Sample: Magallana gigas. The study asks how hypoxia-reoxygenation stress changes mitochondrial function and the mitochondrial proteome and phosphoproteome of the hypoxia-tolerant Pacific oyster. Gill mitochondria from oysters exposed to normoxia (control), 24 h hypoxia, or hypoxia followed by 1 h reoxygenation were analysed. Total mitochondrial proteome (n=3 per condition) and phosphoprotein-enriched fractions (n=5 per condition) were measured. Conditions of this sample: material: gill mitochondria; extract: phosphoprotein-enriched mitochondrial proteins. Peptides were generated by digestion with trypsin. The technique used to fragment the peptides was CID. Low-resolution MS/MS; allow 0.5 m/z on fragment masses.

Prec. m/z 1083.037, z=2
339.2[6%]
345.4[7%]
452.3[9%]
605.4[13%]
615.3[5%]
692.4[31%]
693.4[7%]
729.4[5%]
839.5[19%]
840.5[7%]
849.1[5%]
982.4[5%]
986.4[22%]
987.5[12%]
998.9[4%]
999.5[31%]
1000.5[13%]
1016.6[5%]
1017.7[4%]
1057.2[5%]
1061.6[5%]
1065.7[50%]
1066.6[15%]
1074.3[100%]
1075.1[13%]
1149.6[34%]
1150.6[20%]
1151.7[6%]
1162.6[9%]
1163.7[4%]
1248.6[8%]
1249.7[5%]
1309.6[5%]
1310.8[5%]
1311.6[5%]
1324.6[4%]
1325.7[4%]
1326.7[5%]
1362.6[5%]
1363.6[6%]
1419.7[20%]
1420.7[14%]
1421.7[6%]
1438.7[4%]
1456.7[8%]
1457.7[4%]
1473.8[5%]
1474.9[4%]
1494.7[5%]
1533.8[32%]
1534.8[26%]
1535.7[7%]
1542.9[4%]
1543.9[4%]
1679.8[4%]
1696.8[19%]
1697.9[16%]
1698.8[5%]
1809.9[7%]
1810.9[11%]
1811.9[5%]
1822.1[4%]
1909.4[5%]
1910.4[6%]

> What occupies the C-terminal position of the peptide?
Lysine [K].

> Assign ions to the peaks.
| m/z | ion |
|---|---|
| 345.4 | y3 +PTK |
| 605.4 | y5 +PY |
| 692.4 | y6 +S |
| 839.5 | y7 +F |
| 986.4 | y8 +F |
| 1149.6 | y9 +Y |
| 1248.6 | y10 +V |
| 1362.6 | y11 +N |
| 1419.7 | y12 +G |
| 1533.8 | y13 +N |
| 1696.8 | y14 +Y |
| 849.1 | y14^2 |
| 1809.9 | y15 +L |
| 1016.6 | b9 |
| 1326.7 | b11 +YF |
| 1473.8 | b12 +F |
| 1679.8 | y14-17 |
| 339.2 | b3-17 |
| 452.3 | b4-17 |
| 615.3 | b5-17 |
| 729.4 | b6-17 |
| 999.5 | b9-17 |
| 1162.6 | b10-17 |
| 1309.6 | b11-17 |
| 1456.7 | b12-17 |
| 1542.9 | b13-18 |
| 1543.9 | b13-17 |
| 1074.3 | prec-18^2 |
| 693.4 | y6 13C |
| 840.5 | y7 13C |
| 987.5 | y8 13C |
| 1000.5 | b9-17 13C |
| 1017.7 | b9 13C |
| 1150.6 | y9 13C |
| 1163.7 | b10-17 13C |
| 1249.7 | y10 13C |
| 1310.8 | b11-17 13C |
| 1420.7 | y12 13C |
| 1457.7 | b12-17 13C |
| 1474.9 | b12 13C |
| 1534.8 | y13 13C |
| 1697.9 | y14 13C |

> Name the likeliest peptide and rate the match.
QQVLYNGNVYFFSPYPTK, confident

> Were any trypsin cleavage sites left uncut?
The peptide contains none.

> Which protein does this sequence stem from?
Dolichyl-diphosphooligosaccharide--protein glycosyltransferase subunit 1 (CGI_10023347, K1QWZ6), residues 146 to 163.